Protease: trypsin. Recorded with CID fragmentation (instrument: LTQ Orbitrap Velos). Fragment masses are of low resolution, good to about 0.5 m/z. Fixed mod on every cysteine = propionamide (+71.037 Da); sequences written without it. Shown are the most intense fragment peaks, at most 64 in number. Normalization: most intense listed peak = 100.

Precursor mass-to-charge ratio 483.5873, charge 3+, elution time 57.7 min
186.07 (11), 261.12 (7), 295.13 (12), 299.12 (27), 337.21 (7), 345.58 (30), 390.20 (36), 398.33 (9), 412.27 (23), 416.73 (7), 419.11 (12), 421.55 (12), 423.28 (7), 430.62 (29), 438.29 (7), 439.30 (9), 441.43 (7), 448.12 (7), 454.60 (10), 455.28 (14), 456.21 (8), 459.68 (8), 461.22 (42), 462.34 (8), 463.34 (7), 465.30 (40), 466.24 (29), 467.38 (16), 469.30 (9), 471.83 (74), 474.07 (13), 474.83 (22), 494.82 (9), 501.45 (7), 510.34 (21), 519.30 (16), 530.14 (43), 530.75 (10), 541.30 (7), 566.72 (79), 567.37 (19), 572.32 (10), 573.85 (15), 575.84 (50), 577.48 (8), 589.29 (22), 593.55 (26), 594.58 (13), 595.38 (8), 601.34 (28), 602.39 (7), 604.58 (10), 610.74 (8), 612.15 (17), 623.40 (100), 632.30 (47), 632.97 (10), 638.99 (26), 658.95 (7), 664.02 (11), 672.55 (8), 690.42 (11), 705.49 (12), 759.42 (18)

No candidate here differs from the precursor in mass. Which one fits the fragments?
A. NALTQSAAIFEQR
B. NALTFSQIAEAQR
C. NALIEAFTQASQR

(C)
The matched b and y ions number 5 for A, 5 for B and 17 for C.

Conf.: 99%
Fragment matches: b2 186.07, y5²⁺ 295.13, b3 299.12, y6²⁺ 345.58, y3 390.20, b4 412.27, y7²⁺ 419.11, b8²⁺ 430.62, y4 461.22, y4+i 462.34, b9²⁺ 494.82, y9²⁺ 519.30, b10²⁺ 530.14, b5 541.30, y5-NH3 572.32, b11²⁺ 573.85, y10²⁺ 575.84, y5 589.29, y11²⁺ 632.30, y12-H2O²⁺ 658.95, y6 690.42, b7 759.42